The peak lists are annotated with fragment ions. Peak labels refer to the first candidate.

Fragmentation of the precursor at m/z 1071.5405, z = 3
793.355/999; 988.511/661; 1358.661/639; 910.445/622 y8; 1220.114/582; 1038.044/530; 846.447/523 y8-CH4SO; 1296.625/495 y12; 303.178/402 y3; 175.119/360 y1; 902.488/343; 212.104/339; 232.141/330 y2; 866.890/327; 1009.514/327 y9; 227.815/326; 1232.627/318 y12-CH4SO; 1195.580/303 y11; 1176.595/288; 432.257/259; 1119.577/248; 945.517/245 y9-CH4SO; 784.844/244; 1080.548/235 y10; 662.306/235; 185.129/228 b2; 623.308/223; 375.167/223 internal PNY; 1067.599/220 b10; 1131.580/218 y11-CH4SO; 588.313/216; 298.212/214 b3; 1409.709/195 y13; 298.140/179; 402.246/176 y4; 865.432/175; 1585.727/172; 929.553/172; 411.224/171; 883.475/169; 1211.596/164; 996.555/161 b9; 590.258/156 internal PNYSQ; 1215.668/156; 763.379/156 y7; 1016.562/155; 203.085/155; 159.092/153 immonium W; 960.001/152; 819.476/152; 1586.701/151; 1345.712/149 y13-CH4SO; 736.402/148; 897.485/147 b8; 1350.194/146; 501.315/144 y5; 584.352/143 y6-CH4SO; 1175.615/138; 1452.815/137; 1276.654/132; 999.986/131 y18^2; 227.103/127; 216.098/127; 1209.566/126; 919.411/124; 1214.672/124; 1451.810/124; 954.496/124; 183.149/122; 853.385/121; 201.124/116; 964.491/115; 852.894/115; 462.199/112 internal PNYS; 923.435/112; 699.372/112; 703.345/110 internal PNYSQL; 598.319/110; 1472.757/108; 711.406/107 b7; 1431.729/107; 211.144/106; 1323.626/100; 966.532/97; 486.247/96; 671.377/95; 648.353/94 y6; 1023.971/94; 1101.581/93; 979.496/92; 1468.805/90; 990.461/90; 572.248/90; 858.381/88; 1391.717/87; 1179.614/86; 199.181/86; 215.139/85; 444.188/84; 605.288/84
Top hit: IALIDGQWVAFPNYSQLTDAVFDM[Oxidation]VVAGR, 0.99
Formula: C147H222N36O43S; Calculated mass: 3211.6012 Da; Error: -0.5 ppm; Explained intensity: 36%; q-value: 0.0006; Precursor neutral mass: 3211.600 Da

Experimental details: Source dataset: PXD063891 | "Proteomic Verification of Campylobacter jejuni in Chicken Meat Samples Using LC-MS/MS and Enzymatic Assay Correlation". Colonies lysed in urea or SDS loading buffer with heat, short SDS-PAGE stacking into one band, in-gel trypsin digestion, desalting; nanoLC C18 20-min gradient, Orbitrap Exploris 240 positive mode DDA. Experimental condition: material: bacterial colonies isolated from retail chicken meat; medium: selective agar, microaerobic, 37 °C; extract: whole-cell lysate, in-gel trypsin digest. Digestion of the proteins employed trypsin. Instrument of acquisition: Orbitrap Exploris 240.